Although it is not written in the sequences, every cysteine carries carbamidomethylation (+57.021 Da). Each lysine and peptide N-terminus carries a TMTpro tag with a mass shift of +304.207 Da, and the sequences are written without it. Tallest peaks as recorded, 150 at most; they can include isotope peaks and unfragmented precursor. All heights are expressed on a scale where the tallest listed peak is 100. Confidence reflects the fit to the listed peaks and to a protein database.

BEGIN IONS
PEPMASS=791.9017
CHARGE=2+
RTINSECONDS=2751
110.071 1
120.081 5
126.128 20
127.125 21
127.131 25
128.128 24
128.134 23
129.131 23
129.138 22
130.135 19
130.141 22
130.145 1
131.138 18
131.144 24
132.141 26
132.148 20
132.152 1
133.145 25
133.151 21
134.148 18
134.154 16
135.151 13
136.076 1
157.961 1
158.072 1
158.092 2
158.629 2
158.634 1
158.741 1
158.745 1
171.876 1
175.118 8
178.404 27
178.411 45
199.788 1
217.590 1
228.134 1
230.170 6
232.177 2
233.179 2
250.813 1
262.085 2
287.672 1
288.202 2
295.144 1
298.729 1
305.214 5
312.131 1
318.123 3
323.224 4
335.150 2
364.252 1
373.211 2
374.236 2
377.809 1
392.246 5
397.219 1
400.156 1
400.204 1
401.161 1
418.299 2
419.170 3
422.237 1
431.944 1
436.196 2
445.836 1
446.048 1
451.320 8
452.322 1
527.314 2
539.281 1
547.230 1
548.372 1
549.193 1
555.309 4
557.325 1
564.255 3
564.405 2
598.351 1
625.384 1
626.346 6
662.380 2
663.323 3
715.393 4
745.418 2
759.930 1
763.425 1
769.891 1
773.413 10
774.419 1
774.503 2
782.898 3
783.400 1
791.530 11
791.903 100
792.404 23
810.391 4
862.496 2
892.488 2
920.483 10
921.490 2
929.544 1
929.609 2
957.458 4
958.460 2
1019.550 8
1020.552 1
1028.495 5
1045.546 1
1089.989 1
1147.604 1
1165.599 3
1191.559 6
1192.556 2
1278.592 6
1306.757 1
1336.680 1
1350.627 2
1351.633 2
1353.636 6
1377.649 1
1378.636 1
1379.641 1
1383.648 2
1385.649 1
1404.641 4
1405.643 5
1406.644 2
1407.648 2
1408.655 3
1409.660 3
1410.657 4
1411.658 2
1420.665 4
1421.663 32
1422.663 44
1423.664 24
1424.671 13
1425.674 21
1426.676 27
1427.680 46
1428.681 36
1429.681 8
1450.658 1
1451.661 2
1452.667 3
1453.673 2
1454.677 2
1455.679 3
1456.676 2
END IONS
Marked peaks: y1 +R = 175.118 | y2 +C = 335.150 | y3 +T = 436.196 | y4 +Q = 564.255 | y5 +V = 663.323 | y6 +F = 810.391 | y7 +F = 957.458 | y8 +A = 1028.495 | y9 +Y = 1191.559 | b1 +S = 392.246 | b2 +Y = 555.309 | b3 +A = 626.346 | b4 +F = 773.413 | b5 +F = 920.483 | b6 +V = 1019.550 | b7 +Q = 1147.604 | y1-NH3 = 158.092 | y2-NH3 = 318.123 | y3-NH3 = 419.170 | y4-NH3 = 547.230 | a1 = 364.252 | a2 = 527.314 | a3 = 598.351 | a4 = 745.418 | a5 = 892.488 | precursor-H2O++ = 782.898 | precursor++ = 791.903 | imm(F) = 120.081 | imm(Y) = 136.076 | tag ion = 305.214 | reporter ion = 126.128 | reporter ion = 127.125 | reporter ion = 127.131 | reporter ion = 128.128 | reporter ion = 128.134 | reporter ion = 129.131 | reporter ion = 129.138 | reporter ion = 130.135 | reporter ion = 130.141 | reporter ion = 130.145 | reporter ion = 131.138 | reporter ion = 131.144 | reporter ion = 132.141 | reporter ion = 132.148 | reporter ion = 132.152 | reporter ion = 133.145 | reporter ion = 133.151 | reporter ion = 134.148 | reporter ion = 134.154 | reporter ion = 135.151 | b4 M+1 = 774.419 | precursor-H2O++ M+1 = 783.400 | precursor++ M+1 = 792.404 | b5 M+1 = 921.490 | y7 M+1 = 958.460 | b6 M+1 = 1020.552 | y9 M+1 = 1192.556
Best match: SYAFFVQTCR
Match probability: 99%
Mods: only the fixed ones | Calculated monoisotopic mass: 1581.7934 Da | Error: -2.9 ppm | Explained intensity: 56% | Precursor neutral mass: 1581.789 Da | Peptide ends: one end was not made by the enzyme | Stretches of unproven order: none

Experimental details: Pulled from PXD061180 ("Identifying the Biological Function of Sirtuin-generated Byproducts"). The sample originates from Homo sapiens. Sample conditions: strain: HCT116; material: cell lysate; extract: soluble fraction after 48-58 °C heat gradient; multiplexed treatments: water control, O-acetyl-ADP-ribose, ADP-ribose, nicotinamide, NAD, AMP (1 mM each). Protease used: trypsin. Acquisition details: instrument Orbitrap Fusion Lumos, fragmentation HCD.